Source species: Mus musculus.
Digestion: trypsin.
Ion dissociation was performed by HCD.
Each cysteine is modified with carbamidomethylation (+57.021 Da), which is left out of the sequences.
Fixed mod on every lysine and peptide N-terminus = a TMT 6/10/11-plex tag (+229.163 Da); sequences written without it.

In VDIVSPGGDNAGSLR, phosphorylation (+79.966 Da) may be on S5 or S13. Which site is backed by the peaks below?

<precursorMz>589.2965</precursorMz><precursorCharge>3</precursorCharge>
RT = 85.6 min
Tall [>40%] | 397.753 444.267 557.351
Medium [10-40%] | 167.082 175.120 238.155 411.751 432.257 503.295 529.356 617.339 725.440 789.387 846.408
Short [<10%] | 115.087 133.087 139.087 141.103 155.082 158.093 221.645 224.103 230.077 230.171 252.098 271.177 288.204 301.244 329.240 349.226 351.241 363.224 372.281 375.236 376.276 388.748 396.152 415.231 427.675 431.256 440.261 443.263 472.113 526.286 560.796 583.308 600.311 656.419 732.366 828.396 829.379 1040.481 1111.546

The modification resides on S5; written in full, VDIVS(+79.97)PGGDNAGSLR. It is S5, and not S13, that fits y4 at 432.257, y6 at 617.339 and y9 at 846.408.

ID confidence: 0.99
What each peak is:
444.27: b2
557.35: b3
846.41: y9
175.12: y1
617.34: y6
432.26: y4
725.44: b5-H3PO4
503.30: y5
789.39: y8
529.36: a3
732.37: y7
329.24: b1
230.17: intact tag
829.38: y9-NH3
158.09: y1-NH3
656.42: b4
375.24: y3
415.23: y4-NH3
271.18: y2-NH3
600.31: y6-NH3
828.40: y9-H2O
288.20: y2
301.24: a1
155.08: internal PG
230.08: internal DN
1111.55: y12-H3PO4